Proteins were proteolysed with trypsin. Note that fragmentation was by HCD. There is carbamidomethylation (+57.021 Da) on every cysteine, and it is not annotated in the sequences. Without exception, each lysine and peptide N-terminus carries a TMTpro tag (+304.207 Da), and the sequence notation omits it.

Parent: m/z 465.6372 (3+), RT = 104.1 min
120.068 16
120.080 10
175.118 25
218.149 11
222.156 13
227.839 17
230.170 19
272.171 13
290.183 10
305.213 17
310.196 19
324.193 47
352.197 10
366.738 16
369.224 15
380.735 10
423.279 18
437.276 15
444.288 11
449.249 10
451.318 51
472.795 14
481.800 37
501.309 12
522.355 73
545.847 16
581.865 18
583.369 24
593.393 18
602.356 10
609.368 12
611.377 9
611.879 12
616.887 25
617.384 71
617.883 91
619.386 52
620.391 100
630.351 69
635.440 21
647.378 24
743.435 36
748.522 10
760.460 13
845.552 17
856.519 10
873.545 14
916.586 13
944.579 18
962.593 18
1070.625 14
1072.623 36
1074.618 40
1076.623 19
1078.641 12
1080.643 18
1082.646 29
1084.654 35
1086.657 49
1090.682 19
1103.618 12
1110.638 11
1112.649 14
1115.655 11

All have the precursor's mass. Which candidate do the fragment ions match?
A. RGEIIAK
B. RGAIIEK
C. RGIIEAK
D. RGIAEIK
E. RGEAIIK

(A)
Matched b and y ions: 12 for A, 3 for B, 6 for C, 3 for D and 6 for E.

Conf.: fairly confident, 90%
Matched peaks:
451.318 y(1)
522.355 y(2)
635.440 y(3)
748.522 y(4)
647.378 b(3)
324.193 b(3)++
760.460 b(4)
380.735 b(4)++
873.545 b(5)
437.276 b(5)++
944.579 b(6)
472.795 b(6)++
501.309 b(2)-NH3
630.351 b(3)-NH3
743.435 b(4)-NH3
856.519 b(5)-NH3
619.386 a(3)
845.552 a(5)
916.586 a(6)
305.213 cleaved tag